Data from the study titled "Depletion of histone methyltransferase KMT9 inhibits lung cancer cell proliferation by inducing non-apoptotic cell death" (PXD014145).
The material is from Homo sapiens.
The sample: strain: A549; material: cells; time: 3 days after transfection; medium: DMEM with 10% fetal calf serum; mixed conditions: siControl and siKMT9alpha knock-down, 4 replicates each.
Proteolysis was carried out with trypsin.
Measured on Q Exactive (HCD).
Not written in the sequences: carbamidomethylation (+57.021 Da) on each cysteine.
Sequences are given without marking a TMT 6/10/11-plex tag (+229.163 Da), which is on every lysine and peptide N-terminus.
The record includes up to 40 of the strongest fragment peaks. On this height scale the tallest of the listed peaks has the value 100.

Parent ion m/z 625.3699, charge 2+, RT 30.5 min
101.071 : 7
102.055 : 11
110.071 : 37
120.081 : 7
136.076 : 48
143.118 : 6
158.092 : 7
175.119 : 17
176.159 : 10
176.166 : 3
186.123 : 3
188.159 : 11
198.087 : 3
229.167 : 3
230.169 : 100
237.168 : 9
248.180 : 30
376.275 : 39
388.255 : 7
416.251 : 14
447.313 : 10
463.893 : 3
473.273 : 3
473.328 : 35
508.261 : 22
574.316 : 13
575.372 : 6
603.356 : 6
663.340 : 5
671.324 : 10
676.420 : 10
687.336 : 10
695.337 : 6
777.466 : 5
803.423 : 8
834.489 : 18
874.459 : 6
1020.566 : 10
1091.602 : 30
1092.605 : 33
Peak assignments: 230.169 is tag ion | 376.275 is y1 | 834.489 is y6 | 416.251 is b1 | 574.316 is b3 | 447.313 is y2 | 676.420 is y4 | 803.423 is b5 | 101.071 is imm(Q) | 388.255 is a1 | 575.372 is y3 | 874.459 is b6 | 777.466 is y5 | 473.273 is b2
Ranked matches:
#1 WGTTQAK, 99%
Mods: only the fixed ones | Elemental formula: C51[13C]8H94N12[15N]2O15 | Precursor mass error: +1.6 ppm | Backbone bonds with an ion: 6 of 6 | Protein match: Disco-interacting protein 2 homolog B (DIP2B, Q9P265)